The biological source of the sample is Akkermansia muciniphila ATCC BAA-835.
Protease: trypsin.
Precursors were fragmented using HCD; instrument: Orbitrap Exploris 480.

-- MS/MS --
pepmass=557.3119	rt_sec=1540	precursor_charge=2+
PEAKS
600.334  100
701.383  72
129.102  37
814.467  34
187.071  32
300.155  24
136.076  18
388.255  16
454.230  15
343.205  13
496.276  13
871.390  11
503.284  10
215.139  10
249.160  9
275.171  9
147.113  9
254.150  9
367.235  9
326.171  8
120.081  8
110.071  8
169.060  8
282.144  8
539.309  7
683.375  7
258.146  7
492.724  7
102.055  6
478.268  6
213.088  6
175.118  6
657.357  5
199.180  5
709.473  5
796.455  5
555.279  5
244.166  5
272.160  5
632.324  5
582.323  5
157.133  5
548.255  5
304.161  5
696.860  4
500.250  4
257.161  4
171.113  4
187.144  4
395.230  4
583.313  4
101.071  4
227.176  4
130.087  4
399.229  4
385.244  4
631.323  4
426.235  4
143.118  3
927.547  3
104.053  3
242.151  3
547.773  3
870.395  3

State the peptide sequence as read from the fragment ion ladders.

The neutral mass calculated from the precursor m/z 557.3119 and charge 2+ is 1112.609 Da.

y ladder, starting at 19.018 for water plus a proton, read from the C-terminus:
y1 147.113: +128.095 = K
y2 275.171: +128.058 = Q
y3 388.255: +113.084 = L/I
y4 503.284: +115.029 = D
y5 600.334: +97.050 = P
y6 701.383: +101.049 = T
y7 814.467: +113.084 = L/I
y8 927.547: +113.080 = L/I
Gap between the last y ion and the whole peptide (MH+): 186.07 = a gap that could be W, or A + D, or E + G

The b ladder begins at 1.007 (a proton) and is read from the N-terminus:
b 187.071: +186.064 = a gap that could be W, or A + D, or E + G
b 300.155: +113.084 = L/I

What the steps support is {186.064}LLTPDLQK; they leave the rest open. I and L are not distinguished.

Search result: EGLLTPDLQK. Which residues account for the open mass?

- EG: calculated 186.064, observed 186.064
Whole peptide: calculated 1112.608 Da, measured 1112.609.

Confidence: secure
Marked peaks:
101.071: Imm-Q
102.055: a1
129.102: y1-H2O
130.087: y1-NH3
143.118: int GL-CO
147.113: y1
169.060: b2-H2O
171.113: int GL
187.071: b2
187.144: int LT-CO
199.180: int LL-CO
213.088: int PD
215.139: int LT
227.176: int LL
242.151: int LQ
257.161: y2-H2O
258.146: y2-NH3
272.160: a3
275.171: y2
282.144: b3-H2O
300.155: b3
326.171: int PDL
385.244: int GLLT
388.255: y3
395.230: b4-H2O
454.230: int PDLQ
496.276: b5-H2O
503.284: y4
582.323: y5-H2O
583.313: y5-NH3
600.334: y5
683.375: y6-H2O
701.383: y6
796.455: y7-H2O
814.467: y7
927.547: y8